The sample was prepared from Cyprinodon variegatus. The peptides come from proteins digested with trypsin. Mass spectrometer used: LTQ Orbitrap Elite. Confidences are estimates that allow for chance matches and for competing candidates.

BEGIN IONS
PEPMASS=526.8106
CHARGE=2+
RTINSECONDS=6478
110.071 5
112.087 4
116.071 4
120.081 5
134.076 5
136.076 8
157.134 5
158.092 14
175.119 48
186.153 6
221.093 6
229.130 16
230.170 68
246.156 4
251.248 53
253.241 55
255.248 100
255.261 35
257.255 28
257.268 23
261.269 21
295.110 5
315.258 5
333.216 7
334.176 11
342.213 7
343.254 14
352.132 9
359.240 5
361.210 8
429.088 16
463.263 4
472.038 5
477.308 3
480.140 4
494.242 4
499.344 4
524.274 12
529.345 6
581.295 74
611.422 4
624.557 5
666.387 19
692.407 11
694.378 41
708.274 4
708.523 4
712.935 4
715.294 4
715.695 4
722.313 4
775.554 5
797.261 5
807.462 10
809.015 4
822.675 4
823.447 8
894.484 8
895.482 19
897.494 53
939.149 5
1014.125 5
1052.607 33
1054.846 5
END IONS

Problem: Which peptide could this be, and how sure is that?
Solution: [TMT6plex]-MYGLLAR
Confidence: very strong

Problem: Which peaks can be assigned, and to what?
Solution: imm R-NH3 (112.09) | imm Y (136.08) | y1-NH3 (158.09) | y1 (175.12) | y2-NH3 (229.13) | whole tag (230.17) | y2 (246.16) | a1 (333.22) | int YGL (334.18) | y3-NH3 (342.21) | y3 (359.24) | b1 (361.21) | b2 (524.27) | y5 (529.35) | b3 (581.30) | a4 (666.39) | y6 (692.41) | b4 (694.38) | b5 (807.46) | prec (1052.61)